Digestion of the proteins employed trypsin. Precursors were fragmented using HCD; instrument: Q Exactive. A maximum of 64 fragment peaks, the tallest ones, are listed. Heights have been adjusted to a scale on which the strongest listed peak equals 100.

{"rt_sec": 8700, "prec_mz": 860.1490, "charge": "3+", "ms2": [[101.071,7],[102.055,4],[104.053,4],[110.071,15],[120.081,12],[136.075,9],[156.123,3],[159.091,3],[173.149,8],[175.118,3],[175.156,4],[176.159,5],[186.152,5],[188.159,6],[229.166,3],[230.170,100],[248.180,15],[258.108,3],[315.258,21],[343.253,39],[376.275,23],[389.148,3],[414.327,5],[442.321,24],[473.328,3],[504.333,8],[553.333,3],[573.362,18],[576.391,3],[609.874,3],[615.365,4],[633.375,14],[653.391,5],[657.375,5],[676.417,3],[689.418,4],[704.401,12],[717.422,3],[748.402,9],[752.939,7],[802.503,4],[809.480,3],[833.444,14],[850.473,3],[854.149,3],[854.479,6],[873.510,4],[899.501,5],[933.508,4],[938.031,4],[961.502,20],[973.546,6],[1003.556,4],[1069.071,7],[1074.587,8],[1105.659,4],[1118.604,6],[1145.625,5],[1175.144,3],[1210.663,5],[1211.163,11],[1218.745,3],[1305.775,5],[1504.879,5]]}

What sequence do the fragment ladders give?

The precursor has m/z 860.1490 and charge 3+, which gives a neutral mass of 2577.425 Da.

Start at 19.018 (water plus a proton) and follow the y series from the C-terminus:
y1 376.275: +357.257 = K(+229.16)
y2 504.333: +128.058 = Q
y3 633.375: +129.042 = E
y4 748.402: +115.027 = D
y5 1105.659: +357.257 = K(+229.16)
y6 1218.745: +113.086 = L/I
y7 1305.775: +87.030 = S
y9 1504.879: +199.104 = maybe A + Q; order not shown
Last y ion to whole peptide (MH+): 1073.55 = a stretch that the mass alone does not identify

From a start of one proton (1.007), the b ions read from the N-terminal end:
b1 343.253: +342.246 = L/I with the terminal +229.16
b2 442.321: +99.068 = V
b3 573.362: +131.041 = M
b4 704.401: +131.039 = M
b5 833.444: +129.043 = E
b6 961.502: +128.058 = Q
b7 1074.587: +113.085 = L/I
b8 1145.625: +71.038 = A

From b 1145.625, y 1305.775 and the neutral mass: 128.04 = Q

Spectrum assigned to [TMT6plex]-LVMMEQIAQSLK[TMT6plex]DEQK[TMT6plex] (calc. 2577.448 Da). Telling L from I takes more than these masses.

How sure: fairly high
Peak identities:
| m/z | ion |
|---|---|
| 101.07 | immonium Q |
| 102.06 | immonium E |
| 104.05 | immonium M |
| 230.17 | tag ion |
| 258.11 | internal-EQ |
| 315.26 | a1 |
| 343.25 | b1 |
| 376.28 | y1 |
| 389.15 | internal-MEQ |
| 414.33 | a2 |
| 442.32 | b2 |
| 504.33 | y2 |
| 553.33 | y5^2+ |
| 573.36 | b3 |
| 609.87 | y6^2+ |
| 615.37 | y3-H2O |
| 633.38 | y3 |
| 653.39 | y7^2+ |
| 704.40 | b4 |
| 717.42 | y8^2+ |
| 748.40 | y4 |
| 752.94 | y9^2+ |
| 809.48 | y10^2+ |
| 833.44 | b5 |
| 854.15 | precursor-H2O^3+ |
| 854.48 | precursor-NH3^3+ |
| 873.51 | y11^2+ |
| 933.51 | a6 |
| 938.03 | y12^2+ |
| 961.50 | b6 |
| 973.55 | b13^2+ |
| 1003.56 | y13^2+ |
| 1069.07 | y14^2+ |
| 1074.59 | b7 |
| 1105.66 | y5 |
| 1118.60 | y15^2+ |
| 1145.63 | b8 |
| 1218.75 | y6 |
| 1305.78 | y7 |
| 1504.88 | y9 |